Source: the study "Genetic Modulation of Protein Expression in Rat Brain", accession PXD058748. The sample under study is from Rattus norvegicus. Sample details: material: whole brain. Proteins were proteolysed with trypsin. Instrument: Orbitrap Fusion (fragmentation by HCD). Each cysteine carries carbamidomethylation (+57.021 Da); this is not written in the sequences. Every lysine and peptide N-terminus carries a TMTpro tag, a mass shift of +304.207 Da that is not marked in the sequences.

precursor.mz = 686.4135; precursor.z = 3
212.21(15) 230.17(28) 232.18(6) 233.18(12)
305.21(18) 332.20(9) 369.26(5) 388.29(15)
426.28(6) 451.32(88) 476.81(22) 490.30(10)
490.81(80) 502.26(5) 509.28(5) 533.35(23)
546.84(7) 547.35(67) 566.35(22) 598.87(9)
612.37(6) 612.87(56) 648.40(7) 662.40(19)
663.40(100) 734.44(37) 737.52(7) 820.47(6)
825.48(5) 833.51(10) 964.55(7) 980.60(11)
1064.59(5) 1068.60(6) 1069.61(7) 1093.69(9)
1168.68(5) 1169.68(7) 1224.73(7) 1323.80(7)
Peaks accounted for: 305.21 cleaved tag, 332.20 y3(2+), 369.26 b1(2+), 426.28 b2(2+), 451.32 y1, 490.81 b3(2+), 547.35 b4(2+), 566.35 y2, 612.87 b5(2+), 662.40 b6(2+), 663.40 y3, 734.44 y4, 737.52 b1, 833.51 y5, 964.55 y6, 980.60 b3, 1093.69 b4, 1224.73 b5, 1323.80 b6
Suggested sequence: KNEIMVAPDK (very high, 99%)
PTMs: only the fixed ones
Elemental formula: C73[13C]21H160N16[15N]6O25S
Calculated mass: 2056.2172 Da
Mass error: +0.7 ppm
Share of listed intensity explained: 73%
Bond coverage: 9 of 9
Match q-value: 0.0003
Neutral mass: 2056.219 Da